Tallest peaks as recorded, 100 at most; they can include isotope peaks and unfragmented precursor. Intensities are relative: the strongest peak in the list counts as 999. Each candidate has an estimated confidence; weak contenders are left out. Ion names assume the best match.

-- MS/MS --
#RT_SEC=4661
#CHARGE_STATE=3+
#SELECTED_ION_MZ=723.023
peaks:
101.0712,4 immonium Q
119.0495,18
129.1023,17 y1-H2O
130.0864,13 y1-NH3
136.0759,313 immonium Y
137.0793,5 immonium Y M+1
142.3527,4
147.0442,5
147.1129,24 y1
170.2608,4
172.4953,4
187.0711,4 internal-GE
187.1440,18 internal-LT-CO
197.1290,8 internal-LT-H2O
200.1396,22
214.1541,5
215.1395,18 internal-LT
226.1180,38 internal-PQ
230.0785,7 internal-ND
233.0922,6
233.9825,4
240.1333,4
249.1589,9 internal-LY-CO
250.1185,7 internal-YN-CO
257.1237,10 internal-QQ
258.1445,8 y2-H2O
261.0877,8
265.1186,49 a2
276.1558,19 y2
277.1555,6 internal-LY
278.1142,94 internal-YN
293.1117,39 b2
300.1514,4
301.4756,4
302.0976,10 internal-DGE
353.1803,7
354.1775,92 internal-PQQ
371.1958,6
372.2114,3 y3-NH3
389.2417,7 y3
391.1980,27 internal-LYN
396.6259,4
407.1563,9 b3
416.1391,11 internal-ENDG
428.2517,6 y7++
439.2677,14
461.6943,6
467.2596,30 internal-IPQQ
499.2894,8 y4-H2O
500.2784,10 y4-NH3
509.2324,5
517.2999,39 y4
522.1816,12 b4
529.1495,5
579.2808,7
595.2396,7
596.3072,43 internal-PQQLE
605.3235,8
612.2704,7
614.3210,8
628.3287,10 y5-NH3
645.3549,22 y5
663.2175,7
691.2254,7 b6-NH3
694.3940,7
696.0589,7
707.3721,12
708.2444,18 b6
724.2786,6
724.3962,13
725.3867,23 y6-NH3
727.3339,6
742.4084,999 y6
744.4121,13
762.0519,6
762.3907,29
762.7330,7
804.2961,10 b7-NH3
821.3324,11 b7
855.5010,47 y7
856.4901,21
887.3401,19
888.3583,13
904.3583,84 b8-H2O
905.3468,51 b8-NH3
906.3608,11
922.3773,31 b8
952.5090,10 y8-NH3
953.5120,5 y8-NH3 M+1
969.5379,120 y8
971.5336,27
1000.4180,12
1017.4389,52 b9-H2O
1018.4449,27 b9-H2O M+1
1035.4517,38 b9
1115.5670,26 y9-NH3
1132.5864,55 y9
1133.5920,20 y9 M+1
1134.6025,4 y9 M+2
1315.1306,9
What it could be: {"YENDGELTLYNIPQQLEK": "99%"}
PTMs: none
Formula: C96H147N23O34
Monoisotopic mass: 2166.0481 Da
Explained intensity: 87%
Backbone bonds with an ion: 15 of 17
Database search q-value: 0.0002
Precursor neutral mass: 2166.047 Da
Residues whose order the peaks leave open: Y1-E2, G5-E6

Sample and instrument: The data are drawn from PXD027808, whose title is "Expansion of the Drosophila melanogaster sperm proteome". The sample was obtained from Drosophila melanogaster. The sample: strain: w1118; material: sperm from seminal vesicles; time: 7 days old; medium: cornmeal medium. The peptides result from digestion with trypsin. Mass spectrometer: Q Exactive.